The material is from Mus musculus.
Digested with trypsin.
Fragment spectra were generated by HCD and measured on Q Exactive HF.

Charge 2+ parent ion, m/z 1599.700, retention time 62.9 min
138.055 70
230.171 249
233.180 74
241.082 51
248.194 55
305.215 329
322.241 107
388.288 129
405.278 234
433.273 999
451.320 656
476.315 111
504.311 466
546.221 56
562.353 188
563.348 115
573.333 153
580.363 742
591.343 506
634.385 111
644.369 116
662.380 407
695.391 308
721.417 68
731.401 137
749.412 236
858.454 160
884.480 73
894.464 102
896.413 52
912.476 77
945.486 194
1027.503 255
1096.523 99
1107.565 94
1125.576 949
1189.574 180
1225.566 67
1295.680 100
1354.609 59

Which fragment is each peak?
y1 +K(tmtpro) 451.32, y2 +E 580.36, y3 +D 695.39, y4 +Y 858.45, y5 +S 945.49, y7 +PM(ox) 1189.57, b1 +(tmtpro)-Q 433.27, b2 +A 504.31, b3 +S 591.34, b4 +A 662.38, b5 +S 749.41, b6 +Y 912.48, b7 +D 1027.50, y2-H2O 562.35, y7-CH4SO 1125.58, y9-CH4SO 1295.68, b3-H2O 573.33, b4-H2O 644.37, b5-H2O 731.40, b6-H2O 894.46, b8-H3PO4 1096.52, b9-H3PO4 1225.57, b10-H3PO4 1354.61, a1 405.28, a2 476.32, a3 563.35, a4 634.39, a5 721.42, a6 884.48, cleaved tag 305.22

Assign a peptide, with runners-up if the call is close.
(tmtpro)-QASASYDS(ph)EEEEEGLPM(ox)SYDEK(tmtpro)
Assignment confidence: 99%

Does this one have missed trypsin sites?
Zero.

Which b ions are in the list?
b1, b2, b3, b4, b5, b6 and b7.

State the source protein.
Bromodomain-containing protein 3 (Brd3, Q8K2F0), residues 557 to 578.

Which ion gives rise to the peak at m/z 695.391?
That peak, m/z 695.391, is y3: the last 3 residues (DEK), charge 1+.